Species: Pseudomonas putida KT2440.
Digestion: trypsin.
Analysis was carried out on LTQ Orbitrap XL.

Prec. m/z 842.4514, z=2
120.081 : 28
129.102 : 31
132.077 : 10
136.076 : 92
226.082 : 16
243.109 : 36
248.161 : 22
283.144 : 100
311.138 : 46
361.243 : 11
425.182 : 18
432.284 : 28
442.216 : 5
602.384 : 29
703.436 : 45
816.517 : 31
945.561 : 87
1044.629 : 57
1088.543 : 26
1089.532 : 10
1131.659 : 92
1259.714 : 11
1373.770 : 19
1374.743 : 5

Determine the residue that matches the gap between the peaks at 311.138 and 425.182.
The observed gap, 114.044, agrees with the residue mass of asparagine (N), 114.043.

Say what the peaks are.
a(2)	283.144
y(11)	1131.659
Imm-Y	136.076
y(9)	945.561
y(10)	1044.629
b(2)	311.138
y(7)	703.436
internal NQ	243.109
y(8)	816.517
y(1)-H2O	129.102
y(6)	602.384
y(4)	432.284
Imm-F	120.081
y(2)	248.161
y(13)	1373.770
b(3)	425.182
y(12)	1259.714
y(3)	361.243

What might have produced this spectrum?
YFNQSVELTGLALTK (firm)

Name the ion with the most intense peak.
m/z: 283.144 | Ion: a(2) | Description: the first 2 residues (YF), charge 1+, minus CO

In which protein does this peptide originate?
Signal recognition particle receptor FtsY (ftsY, Q88CR9), residues 430 to 444.

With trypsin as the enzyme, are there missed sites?
Zero.